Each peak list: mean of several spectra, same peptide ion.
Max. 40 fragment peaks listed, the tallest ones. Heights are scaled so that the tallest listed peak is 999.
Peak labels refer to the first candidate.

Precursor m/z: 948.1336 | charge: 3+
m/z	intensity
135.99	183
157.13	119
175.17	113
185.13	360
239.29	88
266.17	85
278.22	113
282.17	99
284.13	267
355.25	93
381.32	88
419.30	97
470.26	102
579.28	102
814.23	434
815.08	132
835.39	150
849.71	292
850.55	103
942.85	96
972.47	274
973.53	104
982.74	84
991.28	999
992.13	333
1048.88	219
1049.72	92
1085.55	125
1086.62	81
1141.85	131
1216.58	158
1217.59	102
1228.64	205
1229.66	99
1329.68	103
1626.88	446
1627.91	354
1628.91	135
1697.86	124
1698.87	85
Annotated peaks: y17++ 991.28, b16 or y13 1626.88, b16++ or y13++ 814.23, b2 185.13, y14++ 849.71, y7 972.47, b3 284.13, y18++ 1048.88, Imm-Y 135.99, y9 1216.58, y6 835.39, y20++ 1141.85, y8 1085.55, y14 1697.86, a2 or y1-H2O 157.13, y1 175.17, y7 M+1 973.53, y10 1329.68, y9 M+1 1217.59, y4 579.28, y3 or a4 419.30, b3-H2O 266.17, y14 M+1 1698.87, y8 M+1 1086.62
Putative IDs:
1. LAVYNSVDPSVAPSLLMLHQQC[Carbamidomethyl]EDR (99%)
Formula: C122H196N34O40S2 | Order not shown by the fragments: L1-A2, Y4-N5, S6-V7, P9-V11, A12-L15, C22-D24

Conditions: Sample from Zea mays. Fragmentation: HCD. Fragment masses are of low resolution, good to about 0.5 m/z.